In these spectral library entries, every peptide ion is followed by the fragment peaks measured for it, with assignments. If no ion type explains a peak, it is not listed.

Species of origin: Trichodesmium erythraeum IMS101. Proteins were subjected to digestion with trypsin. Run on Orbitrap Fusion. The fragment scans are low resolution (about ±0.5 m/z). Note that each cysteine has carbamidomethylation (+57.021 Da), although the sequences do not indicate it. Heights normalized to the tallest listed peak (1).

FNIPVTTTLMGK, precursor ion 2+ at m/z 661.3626
204.1[0.063] y2
234.1[0.130] a2
245.1[0.207] b2-NH3
262.1[1.000] b2
335.2[0.100] y3
358.2[0.025] b3-NH3
375.3[0.041] b3
448.3[0.083] y4
472.3[0.025] b4
474.2[0.090] y9++
549.3[0.094] y5
550.3[0.031] y5 isotope
650.3[0.080] y6
651.3[0.033] y6 isotope
733.4[0.026] y7-H2O
751.4[0.274] y7
752.4[0.100] y7 isotope
850.4[0.111] y8
851.4[0.049] y8 isotope
929.5[0.036] y9-H2O
947.5[0.623] y9
948.5[0.278] y9 isotope
1060.5[0.056] y10
1061.6[0.028] y10 isotope
Certainty: confident, 99%